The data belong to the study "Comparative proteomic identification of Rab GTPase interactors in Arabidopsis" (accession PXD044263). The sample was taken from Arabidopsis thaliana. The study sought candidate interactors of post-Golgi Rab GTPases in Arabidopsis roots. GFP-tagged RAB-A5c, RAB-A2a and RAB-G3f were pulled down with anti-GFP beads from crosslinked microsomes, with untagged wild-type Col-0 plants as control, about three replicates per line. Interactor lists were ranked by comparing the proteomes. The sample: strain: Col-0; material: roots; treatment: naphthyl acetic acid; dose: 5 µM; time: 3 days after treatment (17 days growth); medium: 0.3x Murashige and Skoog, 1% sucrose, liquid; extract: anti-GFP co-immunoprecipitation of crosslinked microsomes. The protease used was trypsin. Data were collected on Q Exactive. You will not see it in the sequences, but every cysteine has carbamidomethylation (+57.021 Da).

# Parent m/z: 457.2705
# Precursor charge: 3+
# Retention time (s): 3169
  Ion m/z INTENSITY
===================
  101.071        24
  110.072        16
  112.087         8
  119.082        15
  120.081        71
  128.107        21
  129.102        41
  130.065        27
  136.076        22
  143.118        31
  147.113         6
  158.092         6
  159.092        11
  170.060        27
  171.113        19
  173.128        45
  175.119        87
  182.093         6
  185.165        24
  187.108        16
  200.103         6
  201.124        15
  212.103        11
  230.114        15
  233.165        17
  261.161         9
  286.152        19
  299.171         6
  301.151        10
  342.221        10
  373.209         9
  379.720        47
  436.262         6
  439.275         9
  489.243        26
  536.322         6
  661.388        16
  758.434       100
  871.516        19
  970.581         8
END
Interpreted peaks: 101.071 = imm. Q, 112.087 = imm. R-NH3, 158.092 = y1-NH3, 173.128 = a2, 175.119 = y1, 201.124 = b2, 299.171 = QAV internal, 301.151 = TQA internal, 379.720 = y6++, 436.262 = y7++, 661.388 = y5, 758.434 = y6, 871.516 = y7, 970.581 = y8
Suggested sequence: VTQAVLPNMLKR
Confidence in the match: secure
Modified residues: none; Molecular formula: C60H108N18O16S; Precursor mass error: -1.1 ppm; Matched intensity: 45%; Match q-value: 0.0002; Neutral mass: 1368.790 Da; Stretches of unproven order: V1-T2, Q3-A4, N8-K11